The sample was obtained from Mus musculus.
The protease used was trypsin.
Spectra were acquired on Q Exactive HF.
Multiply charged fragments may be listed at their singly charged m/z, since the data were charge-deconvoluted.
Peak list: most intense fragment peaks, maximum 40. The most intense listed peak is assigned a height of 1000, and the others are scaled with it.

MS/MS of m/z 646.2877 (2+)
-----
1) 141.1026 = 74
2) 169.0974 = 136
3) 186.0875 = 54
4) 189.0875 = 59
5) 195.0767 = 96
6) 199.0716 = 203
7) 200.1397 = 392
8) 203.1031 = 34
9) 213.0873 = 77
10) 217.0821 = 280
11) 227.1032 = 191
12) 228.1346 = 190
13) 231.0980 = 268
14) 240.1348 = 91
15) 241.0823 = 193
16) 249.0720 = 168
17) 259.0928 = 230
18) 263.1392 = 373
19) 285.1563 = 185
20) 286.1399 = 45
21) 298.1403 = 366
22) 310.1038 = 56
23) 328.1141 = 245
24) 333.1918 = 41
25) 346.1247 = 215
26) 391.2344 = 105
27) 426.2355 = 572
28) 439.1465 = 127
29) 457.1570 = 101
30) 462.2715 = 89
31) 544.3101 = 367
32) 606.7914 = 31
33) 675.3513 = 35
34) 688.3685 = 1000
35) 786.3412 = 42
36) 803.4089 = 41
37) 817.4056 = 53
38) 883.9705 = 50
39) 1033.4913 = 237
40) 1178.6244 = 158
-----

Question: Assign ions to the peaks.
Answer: y2 (263.1392), y3 (391.2344), y4 (462.2715), y6 (688.3685), y7 (817.4056), y9 (1033.4913), b2 (259.0928), b3 (346.1247), b2-H2O (241.0823), b3-H2O (328.1141), b4-H2O (457.1570), a2 (231.0980), internal ES-CO (189.0875), internal ES-H2O (199.0716), internal AK (200.1397), internal ES (217.0821), internal EP (227.1032), internal PEA (298.1403), internal PEAK (426.2355)

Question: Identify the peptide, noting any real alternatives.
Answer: {"EESEEPEAKPF": 0.99}

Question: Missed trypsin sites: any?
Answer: No missed sites.

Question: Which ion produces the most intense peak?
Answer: It is y6 at m/z 688.3685: the last 6 residues (PEAKPF), charge 1+.

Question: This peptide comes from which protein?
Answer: DNA-directed RNA polymerase III subunit RPC4 (Polr3d, Q91WD1), residues 191 to 201.